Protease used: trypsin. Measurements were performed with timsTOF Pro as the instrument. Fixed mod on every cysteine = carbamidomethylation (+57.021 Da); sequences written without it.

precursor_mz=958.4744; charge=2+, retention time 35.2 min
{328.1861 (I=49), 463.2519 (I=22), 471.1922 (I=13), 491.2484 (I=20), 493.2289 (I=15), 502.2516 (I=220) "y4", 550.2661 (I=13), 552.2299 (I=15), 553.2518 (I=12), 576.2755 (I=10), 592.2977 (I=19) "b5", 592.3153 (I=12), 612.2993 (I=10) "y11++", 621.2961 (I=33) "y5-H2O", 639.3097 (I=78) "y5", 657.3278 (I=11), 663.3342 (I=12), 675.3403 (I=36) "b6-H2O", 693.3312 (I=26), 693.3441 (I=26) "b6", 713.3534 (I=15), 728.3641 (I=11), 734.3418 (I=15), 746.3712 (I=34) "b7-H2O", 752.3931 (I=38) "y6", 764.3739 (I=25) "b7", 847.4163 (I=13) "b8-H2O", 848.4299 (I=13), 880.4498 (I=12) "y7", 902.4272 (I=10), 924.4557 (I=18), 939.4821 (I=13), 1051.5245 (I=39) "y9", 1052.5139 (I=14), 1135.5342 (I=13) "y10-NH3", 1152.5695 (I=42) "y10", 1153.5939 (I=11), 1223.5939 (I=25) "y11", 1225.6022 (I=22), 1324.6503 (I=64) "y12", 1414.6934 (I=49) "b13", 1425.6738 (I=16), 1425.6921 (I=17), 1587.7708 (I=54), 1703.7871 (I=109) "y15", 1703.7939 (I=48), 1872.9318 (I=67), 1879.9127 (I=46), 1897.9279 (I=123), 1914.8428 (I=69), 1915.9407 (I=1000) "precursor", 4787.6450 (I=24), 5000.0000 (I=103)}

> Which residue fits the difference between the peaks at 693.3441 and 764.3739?
The gap comes to 71.0298. The residue that fits is alanine (A), residue mass 71.0371.

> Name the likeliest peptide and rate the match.
LVEYSTATNGQIHPEEK
Match probability: 99%
Not ruled out: none

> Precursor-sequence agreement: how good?
The m/z should be 958.4734 in theory, so the error is +1.0 ppm.